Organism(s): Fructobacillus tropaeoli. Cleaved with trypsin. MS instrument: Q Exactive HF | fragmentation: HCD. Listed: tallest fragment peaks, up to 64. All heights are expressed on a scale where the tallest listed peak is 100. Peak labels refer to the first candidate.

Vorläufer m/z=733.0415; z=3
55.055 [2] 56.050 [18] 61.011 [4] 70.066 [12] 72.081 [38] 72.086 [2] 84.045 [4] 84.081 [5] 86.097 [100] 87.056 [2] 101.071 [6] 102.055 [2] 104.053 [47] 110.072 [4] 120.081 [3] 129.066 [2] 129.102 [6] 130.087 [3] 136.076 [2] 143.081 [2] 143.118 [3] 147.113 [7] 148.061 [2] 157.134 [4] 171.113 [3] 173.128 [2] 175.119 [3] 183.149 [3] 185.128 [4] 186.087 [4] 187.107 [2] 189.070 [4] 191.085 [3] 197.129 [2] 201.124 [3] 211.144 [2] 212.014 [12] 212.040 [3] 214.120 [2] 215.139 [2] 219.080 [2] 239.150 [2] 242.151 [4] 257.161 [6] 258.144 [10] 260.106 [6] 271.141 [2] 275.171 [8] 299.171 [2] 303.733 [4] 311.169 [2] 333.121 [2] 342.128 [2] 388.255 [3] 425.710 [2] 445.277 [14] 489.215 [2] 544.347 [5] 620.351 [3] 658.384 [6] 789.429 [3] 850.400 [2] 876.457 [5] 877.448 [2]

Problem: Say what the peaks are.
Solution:
* 147.113 = y1 +K
* 275.171 = y2 +Q
* 388.255 = y3 +I
* 445.277 = y4 +G
* 544.347 = y5 +V
* 658.384 = y6 +N
* 789.429 = y7 +M
* 876.457 = y8 +S
* 171.113 = b2 +LG
* 620.351 = b6
* 850.400 = b8 +DD
* 425.710 = b8++
* 129.102 = y1-H2O
* 130.087 = y1-NH3
* 257.161 = y2-H2O
* 258.144 = y2-NH3
* 143.118 = a2
* 129.066 = internal GA
* 157.134 = internal AL-CO
* 173.128 = internal LS-CO
* 185.128 = internal AL
* 189.070 = internal MG
* 191.085 = internal SM-CO
* 201.124 = internal LS
* 214.120 = internal VN
* 219.080 = internal SM
* 242.151 = internal IQ
* 260.106 = internal MGA
* 271.141 = internal GVN
* 299.171 = internal GIQ
* 333.121 = internal SMN
* 72.081 = immonium V
* 84.045 = immonium Q-NH3
* 84.081 = immonium K-NH3
* 86.097 = immonium L/I
* 87.056 = immonium N
* 101.071 = immonium Q
* 104.053 = immonium M
* 110.072 = immonium H

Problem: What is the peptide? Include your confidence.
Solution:
#1 LGVNHVDDVMGALSMNVGIQK	99%